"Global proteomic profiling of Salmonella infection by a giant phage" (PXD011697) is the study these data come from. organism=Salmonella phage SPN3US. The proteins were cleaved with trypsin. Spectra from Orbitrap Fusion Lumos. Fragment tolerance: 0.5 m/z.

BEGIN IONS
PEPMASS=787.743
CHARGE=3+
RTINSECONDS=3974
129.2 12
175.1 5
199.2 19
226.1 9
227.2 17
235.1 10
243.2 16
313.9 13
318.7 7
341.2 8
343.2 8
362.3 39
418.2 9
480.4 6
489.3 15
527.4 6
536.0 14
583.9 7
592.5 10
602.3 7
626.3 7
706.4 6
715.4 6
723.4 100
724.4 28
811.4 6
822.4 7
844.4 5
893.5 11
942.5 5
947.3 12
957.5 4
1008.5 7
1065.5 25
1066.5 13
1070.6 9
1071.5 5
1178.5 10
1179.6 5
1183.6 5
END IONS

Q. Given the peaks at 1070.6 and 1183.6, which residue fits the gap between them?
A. The gap amounts to 113.0; the matching residue is leucine or isoleucine (L/I) at residue mass 113.1.

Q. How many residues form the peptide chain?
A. 22 residues long.

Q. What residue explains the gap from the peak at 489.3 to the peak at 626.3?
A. The residue matching the gap of 137.0 is histidine (H), residue mass 137.1.

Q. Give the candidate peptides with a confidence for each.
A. ILNKPMNMQLLGDAVPHAGGER
Match probability: 99%

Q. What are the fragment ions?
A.
y1	175.1
a2	199.2
b4-H2O++	226.1
b2	227.2
b4++	235.1
y6++	313.9
b3	341.2
y3-H2O	343.2
y7++	362.3
y4	418.2
y5	489.3
b9++	536.0
b10++	592.5
y6	626.3
y7-NH3	706.4
y7	723.4
y7 isotope	724.4
b7	811.4
y8	822.4
y9	893.5
b8	942.5
y18++	947.3
y10	1008.5
y11	1065.5
y11 isotope	1066.5
b9	1070.6
b9 isotope	1071.5
y12	1178.5
y12 isotope	1179.6
b10	1183.6